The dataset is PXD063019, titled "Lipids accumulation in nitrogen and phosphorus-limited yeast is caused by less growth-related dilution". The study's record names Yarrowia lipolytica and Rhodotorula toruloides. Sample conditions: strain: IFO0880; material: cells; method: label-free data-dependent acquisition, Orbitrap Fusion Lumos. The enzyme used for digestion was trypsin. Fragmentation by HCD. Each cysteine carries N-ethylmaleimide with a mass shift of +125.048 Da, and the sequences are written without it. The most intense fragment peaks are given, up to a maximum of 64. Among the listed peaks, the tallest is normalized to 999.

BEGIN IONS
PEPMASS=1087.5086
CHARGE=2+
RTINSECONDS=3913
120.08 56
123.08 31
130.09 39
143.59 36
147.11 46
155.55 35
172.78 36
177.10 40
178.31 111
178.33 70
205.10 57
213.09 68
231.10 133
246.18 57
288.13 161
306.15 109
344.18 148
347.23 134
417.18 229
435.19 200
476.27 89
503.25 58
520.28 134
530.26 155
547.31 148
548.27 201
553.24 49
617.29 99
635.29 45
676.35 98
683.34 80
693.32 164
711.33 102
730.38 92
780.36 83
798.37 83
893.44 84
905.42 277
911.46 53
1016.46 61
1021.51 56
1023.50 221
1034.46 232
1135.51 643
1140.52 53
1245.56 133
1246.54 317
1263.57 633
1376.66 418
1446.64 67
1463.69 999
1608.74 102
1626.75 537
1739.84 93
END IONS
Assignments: 1463.69 y13; 1135.51 y10; 1263.57 y11; 1626.75 y14; 1376.66 y12; 1246.54 y11-NH3; 905.42 y8; 1034.46 y9; 417.18 b4-H2O; 548.27 b5; 435.19 b4; 693.32 b6-H2O; 288.13 b3-H2O; 530.26 b5-H2O; 547.31 y5; 344.18 internal TEL; 520.28 a5; 347.23 y3; 1245.56 y11-H2O; 231.10 internal TE; 306.15 b3; 711.33 b6; 1608.74 y14-H2O; 676.35 y6; 1739.84 y15; 476.27 y4; 893.44 b8-H2O; 780.36 b7-H2O; 798.37 b7; 683.34 a6; 213.09 internal TE-H2O; 205.10 b2; 246.18 y2; 120.08 immonium F; 1021.51 b9-H2O; 911.46 b8; 147.11 y1; 177.10 a2; 130.09 y1-NH3
Peptide: GFTELYSLQTENDEAETVK (0.99)
Elemental formula: C94H144N22O37 | Calculated mass: 2173.0063 Da | Precursor error: -1.7 ppm | Explained intensity: 87% | Cleavages seen: 16 of 18 | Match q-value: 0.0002 | Neutral mass: 2173.003 Da